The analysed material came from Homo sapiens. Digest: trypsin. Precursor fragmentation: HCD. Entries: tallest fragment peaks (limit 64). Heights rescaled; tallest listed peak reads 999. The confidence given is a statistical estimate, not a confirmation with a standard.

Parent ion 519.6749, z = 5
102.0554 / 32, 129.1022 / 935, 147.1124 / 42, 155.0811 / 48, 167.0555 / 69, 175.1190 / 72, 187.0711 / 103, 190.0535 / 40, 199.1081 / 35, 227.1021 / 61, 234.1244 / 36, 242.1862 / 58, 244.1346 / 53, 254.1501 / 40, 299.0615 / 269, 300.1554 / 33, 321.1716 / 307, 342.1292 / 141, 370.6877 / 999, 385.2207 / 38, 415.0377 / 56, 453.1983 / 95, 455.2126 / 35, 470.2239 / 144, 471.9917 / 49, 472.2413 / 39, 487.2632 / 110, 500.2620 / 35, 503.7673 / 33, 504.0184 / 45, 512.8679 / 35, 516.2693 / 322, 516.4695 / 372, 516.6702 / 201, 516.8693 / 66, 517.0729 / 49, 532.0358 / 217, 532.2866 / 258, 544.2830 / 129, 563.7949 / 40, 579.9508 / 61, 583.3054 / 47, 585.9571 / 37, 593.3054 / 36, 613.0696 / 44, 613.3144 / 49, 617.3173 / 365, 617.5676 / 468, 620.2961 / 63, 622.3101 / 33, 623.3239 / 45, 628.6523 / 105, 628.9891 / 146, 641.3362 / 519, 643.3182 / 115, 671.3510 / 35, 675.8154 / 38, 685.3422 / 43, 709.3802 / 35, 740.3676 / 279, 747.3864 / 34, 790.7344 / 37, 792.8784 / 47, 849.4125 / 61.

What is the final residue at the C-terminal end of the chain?
Arginine, symbol R.

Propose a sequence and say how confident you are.
KPEDIKKEEKDQDELKPGPTNR
Reliability: very high
Runners-up: none found

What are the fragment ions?
641.3362 = y6, 516.4695 = p-NH3 5+ isotope, 516.2693 = p-NH3 5+, 321.1716 = y6 2+, 516.6702 = p-NH3 5+ 2nd isotope, 628.9891 = y16 3+ isotope, 470.2239 = b4, 342.1292 = int(PED), 544.2830 = y5, 487.2632 = y4, 628.6523 = y16 3+, 453.1983 = b4-NH3, 175.1190 = y1, 516.8693 = p-NH3 5+ 3rd isotope, 227.1021 = b4-NH3 2+, 244.1346 = y4 2+, 583.3054 = b5, 623.3239 = y6-H2O, 685.3422 = y12 2+, 563.7949 = y10 2+, 385.2207 = y7 2+, 585.9571 = y15 3+, 671.3510 = y17 3+, 455.2126 = int(PEDI), 747.3864 = y19 3+, 102.0554 = E immonium

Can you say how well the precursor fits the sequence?
The mass error is +1.3 ppm, as the calculated m/z is 519.6742.

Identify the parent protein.
Scaffold attachment factor B2 (SAFB2, Q14151), residues 536 to 557.

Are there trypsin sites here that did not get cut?
3 in total, after K6, K7 and K10.

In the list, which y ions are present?
y1, y4, y5, y6, y7, y10, y12, y15, y16, y17 and y19.